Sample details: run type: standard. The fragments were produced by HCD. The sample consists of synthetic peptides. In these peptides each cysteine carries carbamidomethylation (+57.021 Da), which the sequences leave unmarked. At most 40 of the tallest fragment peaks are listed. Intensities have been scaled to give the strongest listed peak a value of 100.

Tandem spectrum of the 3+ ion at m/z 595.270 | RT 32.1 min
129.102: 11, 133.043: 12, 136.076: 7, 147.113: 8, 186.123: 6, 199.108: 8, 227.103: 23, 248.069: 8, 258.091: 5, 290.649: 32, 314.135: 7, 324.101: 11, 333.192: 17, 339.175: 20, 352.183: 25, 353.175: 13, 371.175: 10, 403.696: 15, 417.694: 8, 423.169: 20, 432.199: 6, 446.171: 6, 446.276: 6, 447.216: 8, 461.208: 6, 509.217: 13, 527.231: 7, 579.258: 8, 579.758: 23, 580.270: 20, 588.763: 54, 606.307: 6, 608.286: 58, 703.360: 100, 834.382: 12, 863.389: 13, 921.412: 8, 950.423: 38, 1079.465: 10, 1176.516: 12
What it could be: {"GKCYVPESCPCIWK": "high"}
Modified residues: only the fixed ones | Molecular formula: C78H118N20O22S3 | Theoretical neutral mass: 1782.7892 Da | Explained intensity: 83% | Bonds covered: 11 of 13 | Precursor neutral mass: 1782.788 Da | Residues the ladder does not order: G1-K2, C3-Y4
Marked peaks: 129.102 (y1-H2O); 133.043 (C(cam) immonium); 136.076 (Y immonium); 147.113 (y1); 186.123 (b2); 199.108 (internal-PE-CO); 227.103 (internal-PE); 248.069 (internal-SC); 258.091 (internal-CP); 314.135 (internal-PES); 324.101 (internal-CY); 333.192 (y2); 352.183 (y5 2+); 353.175 (b6 2+); 371.175 (internal-PCI); 417.694 (b7 2+); 423.169 (internal-CYV); 432.199 (y6 2+); 446.276 (y3); 461.208 (b8 2+); 509.217 (b4); 579.758 (y9-H2O 2+); 588.763 (y9 2+); 606.307 (y4); 608.286 (b5); 703.360 (y5); 834.382 (b7); 863.389 (y6); 921.412 (b8); 950.423 (y7); 1079.465 (y8); 1176.516 (y9)